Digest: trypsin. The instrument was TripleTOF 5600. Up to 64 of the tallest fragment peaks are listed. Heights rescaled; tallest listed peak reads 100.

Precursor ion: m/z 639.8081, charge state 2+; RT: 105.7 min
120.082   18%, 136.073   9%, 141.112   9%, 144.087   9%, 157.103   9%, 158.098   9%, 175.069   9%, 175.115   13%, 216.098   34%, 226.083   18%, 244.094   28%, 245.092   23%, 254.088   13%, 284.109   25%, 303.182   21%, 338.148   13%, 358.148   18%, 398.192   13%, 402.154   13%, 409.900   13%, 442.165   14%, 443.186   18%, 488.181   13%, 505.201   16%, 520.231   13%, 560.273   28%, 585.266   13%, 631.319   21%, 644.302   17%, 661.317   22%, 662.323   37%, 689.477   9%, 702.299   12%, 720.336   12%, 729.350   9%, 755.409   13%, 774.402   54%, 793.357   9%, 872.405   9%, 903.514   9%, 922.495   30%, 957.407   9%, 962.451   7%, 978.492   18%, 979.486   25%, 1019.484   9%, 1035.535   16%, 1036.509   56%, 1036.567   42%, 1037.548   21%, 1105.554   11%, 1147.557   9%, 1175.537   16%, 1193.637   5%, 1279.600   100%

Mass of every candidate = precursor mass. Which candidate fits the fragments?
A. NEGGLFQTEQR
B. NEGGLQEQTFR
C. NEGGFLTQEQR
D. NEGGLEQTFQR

Option C, NEGGFLTQEQR.

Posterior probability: 99%
Peak annotations: y6+ 774.40; a2+ 216.10; b2+ 244.09; y4+ 560.27; y5+ 661.32; y2+ 303.18; imm(F) 120.08; b2-H2O+ 226.08; y8+ 978.49; y5-NH3+ 644.30; b5+ 505.20; y9+ 1035.54; y1+ 175.12; b5-NH3+ 488.18; b7-NH3+ 702.30; y10-NH3+ 1147.56